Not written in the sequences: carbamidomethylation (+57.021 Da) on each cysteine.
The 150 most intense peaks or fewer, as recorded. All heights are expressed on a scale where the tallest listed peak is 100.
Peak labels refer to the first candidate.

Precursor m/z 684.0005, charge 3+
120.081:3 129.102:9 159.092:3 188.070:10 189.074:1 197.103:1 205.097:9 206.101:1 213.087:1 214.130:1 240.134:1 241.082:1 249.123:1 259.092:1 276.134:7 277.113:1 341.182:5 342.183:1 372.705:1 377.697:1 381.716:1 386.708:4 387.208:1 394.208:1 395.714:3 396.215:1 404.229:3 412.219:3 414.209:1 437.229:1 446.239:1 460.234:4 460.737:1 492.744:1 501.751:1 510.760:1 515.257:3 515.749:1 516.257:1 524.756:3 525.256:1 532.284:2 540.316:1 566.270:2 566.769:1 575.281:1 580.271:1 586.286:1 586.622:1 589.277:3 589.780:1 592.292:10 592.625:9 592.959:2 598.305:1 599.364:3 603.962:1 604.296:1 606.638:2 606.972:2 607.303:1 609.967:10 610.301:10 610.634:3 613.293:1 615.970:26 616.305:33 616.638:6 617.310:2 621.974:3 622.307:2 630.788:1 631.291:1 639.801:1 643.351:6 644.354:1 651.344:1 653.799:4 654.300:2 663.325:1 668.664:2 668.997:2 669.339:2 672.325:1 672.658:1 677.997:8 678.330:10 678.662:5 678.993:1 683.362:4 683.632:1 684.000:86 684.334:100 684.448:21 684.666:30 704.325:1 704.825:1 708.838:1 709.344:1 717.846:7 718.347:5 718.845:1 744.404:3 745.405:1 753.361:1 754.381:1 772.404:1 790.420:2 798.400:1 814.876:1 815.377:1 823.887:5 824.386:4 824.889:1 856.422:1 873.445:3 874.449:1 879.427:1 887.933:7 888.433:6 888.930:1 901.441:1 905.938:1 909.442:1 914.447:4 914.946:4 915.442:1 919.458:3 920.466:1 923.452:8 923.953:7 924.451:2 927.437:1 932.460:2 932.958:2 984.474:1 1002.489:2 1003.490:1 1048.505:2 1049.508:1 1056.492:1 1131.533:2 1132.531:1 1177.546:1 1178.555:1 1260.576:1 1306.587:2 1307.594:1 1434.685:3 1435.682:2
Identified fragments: F immonium at 120.081 | W immonium at 159.092 | b2-NH3 at 197.103 | y1 at 205.097 | y1 13C at 206.101 | int. PD at 213.087 | b2 at 214.130 | int. EE-H2O at 241.082 | int. EE at 259.092 | y2 at 276.134 | int. KPD at 341.182 | int. KPD 13C at 342.183 | y6²⁺ at 372.705 | b7-H2O²⁺ at 386.708 | b7-H2O²⁺ 13C at 387.208 | b7²⁺ at 395.714 | b7²⁺ 13C at 396.215 | y3 at 404.229 | int. PDKA at 412.219 | b4 at 414.209 | y7²⁺ at 437.229 | b8²⁺ at 460.234 | b8²⁺ 13C at 460.737 | y8-H2O²⁺ at 492.744 | y8²⁺ at 501.751 | b5 at 515.257 | b9-H2O²⁺ at 515.749 | b5 13C at 516.257 | b9²⁺ at 524.756 | b9²⁺ 13C at 525.256 | y9²⁺ at 566.270 | y9²⁺ 13C at 566.769 | b10-H2O²⁺ at 580.271 | b10²⁺ at 589.277 | b10²⁺ 13C at 589.780 | y5 at 616.305 | y5 13C at 617.310 | y10²⁺ at 630.788 | y10²⁺ 13C at 631.291 | b6 at 643.351 | b6 13C at 644.354 | b11²⁺ at 653.799 | b11²⁺ 13C at 654.300 | precursor-H2O³⁺ at 677.997 | precursor-H2O³⁺ 13C at 678.330 | precursor-H2O³⁺ 13C2 at 678.662 | precursor-H2O³⁺ 13C3 at 678.993 | precursor³⁺ at 684.000 | precursor³⁺ 13C at 684.334 | precursor³⁺ 13C2 at 684.666 | y11²⁺ at 704.325 | y11²⁺ 13C at 704.825 | b12-H2O²⁺ at 708.838 | b12-H2O²⁺ 13C at 709.344 | b12²⁺ at 717.846 | b12²⁺ 13C at 718.347 | b12²⁺ 13C2 at 718.845 | y6 at 744.404 | y6 13C at 745.405 | b7-H2O at 772.404 | b7 at 790.420 | b14-H2O²⁺ at 814.876 | b14-H2O²⁺ 13C at 815.377 | b14²⁺ at 823.887 | b14²⁺ 13C at 824.386 | b14²⁺ 13C2 at 824.889 | y7-NH3 at 856.422 | y7 at 873.445 | y7 13C at 874.449 | b15-NH3²⁺ at 879.427 | b15²⁺ at 887.933 | b15²⁺ 13C at 888.433 | b15²⁺ 13C2 at 888.930 | b16-H2O²⁺ at 914.447 | b16-H2O²⁺ 13C at 914.946 | b16-H2O²⁺ 13C2 at 915.442 | b8 at 919.458 | b8 13C at 920.466 | b16²⁺ at 923.452 | b16²⁺ 13C at 923.953 | b16²⁺ 13C2 at 924.451 | y8-H2O at 984.474 | y8 at 1002.489 | y8 13C at 1003.490 | b9 at 1048.505 | b9 13C at 1049.508 | y9 at 1131.533 | y9 13C at 1132.531 | b10 at 1177.546 | b10 13C at 1178.555 | y10 at 1260.576 | b11 at 1306.587 | b11 13C at 1307.594 | b12 at 1434.685 | b12 13C at 1435.682
Rank 1: GREATKFEEEEKPDKAW [99%]
Precursor mass error: -0.3 ppm; Matched intensity: 73%; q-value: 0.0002; Order not shown by the fragments: G1-R2, E3-A4, P13-D14

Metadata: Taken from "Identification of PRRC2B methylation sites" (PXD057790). This sample is of Homo sapiens origin. Proteins were proteolysed with chymotrypsin. Data were collected with HCD fragmentation on Q Exactive.